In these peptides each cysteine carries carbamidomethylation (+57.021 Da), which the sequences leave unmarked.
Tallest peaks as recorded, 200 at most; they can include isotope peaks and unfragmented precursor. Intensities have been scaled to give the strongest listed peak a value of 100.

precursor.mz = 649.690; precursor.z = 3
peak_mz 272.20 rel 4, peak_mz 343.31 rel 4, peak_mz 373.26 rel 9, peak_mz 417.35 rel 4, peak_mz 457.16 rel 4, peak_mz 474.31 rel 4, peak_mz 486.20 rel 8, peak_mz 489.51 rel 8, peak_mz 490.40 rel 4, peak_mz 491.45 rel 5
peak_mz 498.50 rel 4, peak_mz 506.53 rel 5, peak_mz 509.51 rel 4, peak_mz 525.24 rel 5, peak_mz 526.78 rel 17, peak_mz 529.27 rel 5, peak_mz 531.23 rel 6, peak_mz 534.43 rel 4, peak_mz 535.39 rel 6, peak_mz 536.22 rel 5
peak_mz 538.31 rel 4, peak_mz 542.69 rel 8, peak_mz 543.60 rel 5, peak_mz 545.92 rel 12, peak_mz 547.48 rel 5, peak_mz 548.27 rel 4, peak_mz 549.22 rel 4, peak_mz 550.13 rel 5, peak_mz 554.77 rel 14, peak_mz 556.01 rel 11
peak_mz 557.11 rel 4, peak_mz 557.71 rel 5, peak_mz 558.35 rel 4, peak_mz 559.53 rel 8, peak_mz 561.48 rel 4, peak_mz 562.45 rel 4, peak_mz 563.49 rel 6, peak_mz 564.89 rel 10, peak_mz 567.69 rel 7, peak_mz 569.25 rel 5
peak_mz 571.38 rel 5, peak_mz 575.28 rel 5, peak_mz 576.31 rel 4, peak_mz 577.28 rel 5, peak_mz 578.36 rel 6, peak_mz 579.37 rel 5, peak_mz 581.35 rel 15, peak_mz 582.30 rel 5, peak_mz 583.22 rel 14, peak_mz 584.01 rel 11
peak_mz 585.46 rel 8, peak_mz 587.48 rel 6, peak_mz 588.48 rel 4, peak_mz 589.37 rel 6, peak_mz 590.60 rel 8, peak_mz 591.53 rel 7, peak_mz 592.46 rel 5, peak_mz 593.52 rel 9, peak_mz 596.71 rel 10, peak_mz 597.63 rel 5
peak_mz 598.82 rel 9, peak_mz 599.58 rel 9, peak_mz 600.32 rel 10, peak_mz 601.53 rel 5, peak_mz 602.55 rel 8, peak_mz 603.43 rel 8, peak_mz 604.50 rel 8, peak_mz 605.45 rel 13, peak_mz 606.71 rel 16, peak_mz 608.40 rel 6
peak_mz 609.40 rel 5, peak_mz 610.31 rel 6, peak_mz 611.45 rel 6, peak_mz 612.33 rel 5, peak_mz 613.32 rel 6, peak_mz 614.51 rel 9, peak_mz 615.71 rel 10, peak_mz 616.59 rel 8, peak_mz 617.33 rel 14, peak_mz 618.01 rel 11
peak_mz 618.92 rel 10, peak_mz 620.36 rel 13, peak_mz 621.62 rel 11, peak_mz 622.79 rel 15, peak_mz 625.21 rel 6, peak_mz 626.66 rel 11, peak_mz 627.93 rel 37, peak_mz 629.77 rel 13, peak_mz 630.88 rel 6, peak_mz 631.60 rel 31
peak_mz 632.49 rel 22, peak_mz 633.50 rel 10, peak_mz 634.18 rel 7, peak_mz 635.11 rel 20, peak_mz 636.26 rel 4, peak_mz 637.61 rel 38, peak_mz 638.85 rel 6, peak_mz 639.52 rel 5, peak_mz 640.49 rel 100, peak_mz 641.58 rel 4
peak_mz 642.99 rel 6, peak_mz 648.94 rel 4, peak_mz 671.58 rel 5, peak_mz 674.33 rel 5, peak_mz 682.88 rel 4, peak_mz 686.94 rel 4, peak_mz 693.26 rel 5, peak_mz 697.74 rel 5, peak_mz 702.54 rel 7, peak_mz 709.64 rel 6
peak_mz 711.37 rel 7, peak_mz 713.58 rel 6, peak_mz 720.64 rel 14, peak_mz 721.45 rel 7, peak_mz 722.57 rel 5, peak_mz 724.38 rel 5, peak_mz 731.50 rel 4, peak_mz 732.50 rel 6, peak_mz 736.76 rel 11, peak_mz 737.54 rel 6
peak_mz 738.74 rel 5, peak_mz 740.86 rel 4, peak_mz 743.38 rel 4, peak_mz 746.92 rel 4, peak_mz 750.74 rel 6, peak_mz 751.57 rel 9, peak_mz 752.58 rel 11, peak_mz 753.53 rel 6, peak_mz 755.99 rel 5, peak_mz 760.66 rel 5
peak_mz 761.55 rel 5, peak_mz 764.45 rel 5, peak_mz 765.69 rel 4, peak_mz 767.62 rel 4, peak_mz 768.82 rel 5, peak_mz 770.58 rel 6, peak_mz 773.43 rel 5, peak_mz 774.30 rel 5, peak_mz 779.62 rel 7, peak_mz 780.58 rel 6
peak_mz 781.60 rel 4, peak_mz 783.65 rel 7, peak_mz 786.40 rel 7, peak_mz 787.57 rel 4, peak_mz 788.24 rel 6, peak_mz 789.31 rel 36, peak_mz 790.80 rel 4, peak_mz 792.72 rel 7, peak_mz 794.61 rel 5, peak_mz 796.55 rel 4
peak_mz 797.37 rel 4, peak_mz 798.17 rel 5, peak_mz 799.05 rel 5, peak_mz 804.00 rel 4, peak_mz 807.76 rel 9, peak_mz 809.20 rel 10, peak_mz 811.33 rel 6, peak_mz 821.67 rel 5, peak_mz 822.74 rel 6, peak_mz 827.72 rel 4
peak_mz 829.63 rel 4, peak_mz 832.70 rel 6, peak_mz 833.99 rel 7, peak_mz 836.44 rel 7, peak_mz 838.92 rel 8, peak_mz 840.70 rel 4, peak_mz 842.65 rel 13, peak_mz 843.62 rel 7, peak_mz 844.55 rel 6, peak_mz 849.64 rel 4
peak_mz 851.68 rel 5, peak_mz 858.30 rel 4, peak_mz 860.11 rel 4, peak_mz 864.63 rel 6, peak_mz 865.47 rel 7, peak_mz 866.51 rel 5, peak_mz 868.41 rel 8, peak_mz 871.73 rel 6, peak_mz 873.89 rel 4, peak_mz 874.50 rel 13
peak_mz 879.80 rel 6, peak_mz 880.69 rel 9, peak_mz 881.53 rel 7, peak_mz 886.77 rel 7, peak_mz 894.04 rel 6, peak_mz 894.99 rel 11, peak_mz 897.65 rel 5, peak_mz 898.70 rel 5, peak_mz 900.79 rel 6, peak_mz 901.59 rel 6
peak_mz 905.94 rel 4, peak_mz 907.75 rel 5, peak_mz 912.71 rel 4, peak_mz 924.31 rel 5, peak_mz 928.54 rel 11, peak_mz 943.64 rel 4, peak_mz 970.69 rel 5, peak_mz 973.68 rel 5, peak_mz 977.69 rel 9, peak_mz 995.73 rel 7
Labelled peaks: [(789.31, "y15(2+)"), (720.64, "y14(2+)"), (842.65, "y8"), (618.01, "b12(2+)"), (373.26, "y3"), (977.69, "b10"), (598.82, "y11(2+)"), (489.51, "b10(2+)"), (843.62, "y8 13C")]
Shortlist:
- AEAVHGGELLKEAGVLPEK (0.99)
Modified residues: none; Chemical formula: C86H143N23O28; Bonds covered: 7 of 18; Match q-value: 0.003; Neutral mass: 1946.048 Da

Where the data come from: Experimental condition: organism: Homo sapiens; material: ancient dental calculus; protein fraction: insoluble (GuHCl). Proteins were subjected to digestion with trypsin. The fragment scans are low resolution (about ±0.5 m/z).